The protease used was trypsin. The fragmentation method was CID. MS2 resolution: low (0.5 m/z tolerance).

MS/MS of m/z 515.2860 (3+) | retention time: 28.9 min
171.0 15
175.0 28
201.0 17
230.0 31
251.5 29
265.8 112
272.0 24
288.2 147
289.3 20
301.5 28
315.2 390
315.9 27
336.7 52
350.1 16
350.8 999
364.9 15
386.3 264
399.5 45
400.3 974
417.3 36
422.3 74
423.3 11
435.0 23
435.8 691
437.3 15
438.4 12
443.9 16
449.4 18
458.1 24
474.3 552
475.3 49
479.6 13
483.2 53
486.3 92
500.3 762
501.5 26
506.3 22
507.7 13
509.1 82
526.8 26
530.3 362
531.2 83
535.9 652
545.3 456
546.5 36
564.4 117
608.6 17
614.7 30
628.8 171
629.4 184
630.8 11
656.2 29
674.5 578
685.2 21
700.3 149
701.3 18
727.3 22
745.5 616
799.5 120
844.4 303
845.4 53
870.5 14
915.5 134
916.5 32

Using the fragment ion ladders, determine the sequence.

Neutral precursor mass: 1542.836 Da, from m/z 515.2860 at charge 3+.

y-ion series, C-terminus onward, starting at 19.018 (water plus a proton):
y1 175.0: +156.0 = R
y2 288.2: +113.2 = L/I
y3 417.3: +129.1 = E
y4 474.3: +57.0 = G
y5 545.3: +71.0 = A
y6 674.5: +129.2 = E
y7 745.5: +71.0 = A
y8 844.4: +98.9 = V
y9 915.5: +71.1 = A
The whole peptide (MH+) lies 628.3 above the last y ion, matching a gap (residues unknown)

b series, N-terminal residue first, counted from a proton (1.007):
b2 530.3: +529.3 = a gap that could be H + Y, or N + W, after taking off the terminal +229.16
b3 629.4: +99.1 = V
b4 700.3: +70.9 = A
b5 799.5: +99.2 = V
b6 870.5: +71.0 = A

Putting the steps together: [gap 529.3]VAVAEAGELR. This is not a full sequence. L = Leu or Ile.

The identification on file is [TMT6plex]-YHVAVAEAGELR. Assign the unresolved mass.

The gap of 529.3 is [TMT6plex]-YH, calculated 529.285.
Whole peptide: calculated 1542.836 Da, measured 1542.836.

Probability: 99%
Peak labels: 175.0 (y1), 265.8 (b2 2+), 288.2 (y2), 315.2 (b3 2+), 350.8 (b4 2+), 400.3 (b5 2+), 417.3 (y3), 435.8 (b6 2+), 474.3 (y4), 475.3 (y4 isotope), 500.3 (b7 2+), 530.3 (b2), 531.2 (b2 isotope), 535.9 (b8 2+), 545.3 (y5), 546.5 (y5 isotope), 564.4 (b9 2+), 628.8 (b10 2+), 629.4 (b3), 674.5 (y6), 700.3 (b4), 701.3 (b4 isotope), 745.5 (y7), 799.5 (b5), 844.4 (y8), 845.4 (y8 isotope), 870.5 (b6), 915.5 (y9), 916.5 (y9 isotope)